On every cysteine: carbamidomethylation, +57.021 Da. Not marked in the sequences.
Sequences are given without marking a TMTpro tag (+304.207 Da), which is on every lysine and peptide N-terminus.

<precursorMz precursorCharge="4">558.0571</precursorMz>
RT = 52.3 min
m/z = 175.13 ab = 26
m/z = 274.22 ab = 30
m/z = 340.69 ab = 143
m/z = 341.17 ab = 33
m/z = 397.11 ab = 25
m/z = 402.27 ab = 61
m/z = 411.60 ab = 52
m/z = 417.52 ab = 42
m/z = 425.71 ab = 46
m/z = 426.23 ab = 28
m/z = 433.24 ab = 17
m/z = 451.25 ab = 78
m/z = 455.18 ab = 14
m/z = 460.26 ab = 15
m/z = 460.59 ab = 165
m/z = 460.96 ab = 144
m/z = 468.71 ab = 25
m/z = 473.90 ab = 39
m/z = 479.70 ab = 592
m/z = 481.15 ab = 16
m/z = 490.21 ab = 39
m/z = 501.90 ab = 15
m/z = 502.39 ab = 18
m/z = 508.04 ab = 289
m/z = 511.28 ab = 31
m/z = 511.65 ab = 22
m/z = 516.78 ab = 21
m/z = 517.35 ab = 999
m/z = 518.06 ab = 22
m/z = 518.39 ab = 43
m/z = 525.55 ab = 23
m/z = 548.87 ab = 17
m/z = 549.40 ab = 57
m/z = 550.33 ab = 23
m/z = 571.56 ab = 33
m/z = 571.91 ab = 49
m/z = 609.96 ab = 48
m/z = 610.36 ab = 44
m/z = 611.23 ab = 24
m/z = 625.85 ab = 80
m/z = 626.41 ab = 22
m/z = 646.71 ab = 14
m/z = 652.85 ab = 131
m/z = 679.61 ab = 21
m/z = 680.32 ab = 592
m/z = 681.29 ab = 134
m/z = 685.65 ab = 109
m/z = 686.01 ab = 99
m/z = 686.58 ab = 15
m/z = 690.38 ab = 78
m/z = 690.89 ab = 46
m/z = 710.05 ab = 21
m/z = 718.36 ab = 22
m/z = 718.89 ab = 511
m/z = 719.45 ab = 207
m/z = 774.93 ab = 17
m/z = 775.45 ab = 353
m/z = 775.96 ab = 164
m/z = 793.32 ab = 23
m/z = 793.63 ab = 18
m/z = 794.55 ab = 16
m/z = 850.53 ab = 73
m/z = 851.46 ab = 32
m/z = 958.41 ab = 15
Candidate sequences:
* ARPHVIGSQEGLYDQVR (99%)
Modified residues: only the fixed ones | Calculated mass: 2228.1987 Da | Mass error: +0.3 ppm | Matched intensity: 65% | Protein: Endonuclease/exonuclease/phosphatase domain-containing protein (KY5_0895, A0A291Q320) | Residues the ladder does not order: A1-Q9
Peak annotations:
mz,ion
175.13,y1
274.22,y2
402.27,y3
517.35,y4
680.32,y5
340.69,y5^2+
793.32,y6
850.53,y7
625.85,b9^2+
460.96,b10^3+
718.89,b11^2+
479.70,b11^3+
775.45,b12^2+
652.85,b15^3+
686.01,b16^3+
681.29,y5 M+1
851.46,y7 M+1

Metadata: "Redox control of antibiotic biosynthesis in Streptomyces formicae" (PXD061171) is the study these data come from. The origin of the sample is Streptomyces formicae. The sample: material: whole-cell biomass; medium: SFM agar; time: 5 days growth. The protein sample was treated with trypsin for digestion. These are CID spectra acquired on Orbitrap Eclipse. MS2 resolution: low (0.5 m/z tolerance).